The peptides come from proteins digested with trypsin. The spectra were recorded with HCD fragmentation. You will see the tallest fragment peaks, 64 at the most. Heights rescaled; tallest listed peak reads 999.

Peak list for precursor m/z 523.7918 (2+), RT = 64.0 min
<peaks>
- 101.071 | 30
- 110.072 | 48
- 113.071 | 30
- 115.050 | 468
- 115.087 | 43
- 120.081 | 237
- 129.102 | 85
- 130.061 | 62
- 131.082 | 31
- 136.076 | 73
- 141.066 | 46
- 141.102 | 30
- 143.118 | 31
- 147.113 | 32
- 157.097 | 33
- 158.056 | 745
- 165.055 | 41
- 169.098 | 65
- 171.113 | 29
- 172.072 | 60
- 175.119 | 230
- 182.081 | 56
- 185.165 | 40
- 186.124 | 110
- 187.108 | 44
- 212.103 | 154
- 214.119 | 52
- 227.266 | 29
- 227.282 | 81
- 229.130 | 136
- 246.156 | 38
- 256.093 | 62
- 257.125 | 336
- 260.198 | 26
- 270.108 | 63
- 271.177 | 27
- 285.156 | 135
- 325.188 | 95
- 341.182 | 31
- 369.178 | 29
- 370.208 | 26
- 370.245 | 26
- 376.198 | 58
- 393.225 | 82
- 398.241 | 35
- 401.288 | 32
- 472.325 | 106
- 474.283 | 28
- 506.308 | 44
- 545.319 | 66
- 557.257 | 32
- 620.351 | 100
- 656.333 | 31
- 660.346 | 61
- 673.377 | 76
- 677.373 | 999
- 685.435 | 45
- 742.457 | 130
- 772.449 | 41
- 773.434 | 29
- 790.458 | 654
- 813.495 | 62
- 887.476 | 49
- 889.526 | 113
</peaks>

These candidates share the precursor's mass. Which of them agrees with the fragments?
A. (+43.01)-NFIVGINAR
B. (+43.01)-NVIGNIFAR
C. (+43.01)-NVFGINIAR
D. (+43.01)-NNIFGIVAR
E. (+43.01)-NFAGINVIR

Candidate B.

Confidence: strong, 90%
Peaks accounted for: 120.081 immonium F, 130.061 a1, 143.118 int IG-CO, 158.056 b1, 171.113 int IG, 172.072 int GN, 175.119 y1, 229.130 a2, 246.156 y2, 257.125 b2, 285.156 int IGN, 370.208 b3, 376.198 y3-NH3, 393.225 y3, 398.241 int IGNI, 506.308 y4, 620.351 y5, 660.346 y6-NH3, 677.373 y6, 773.434 y7-NH3, 790.458 y7, 889.526 y8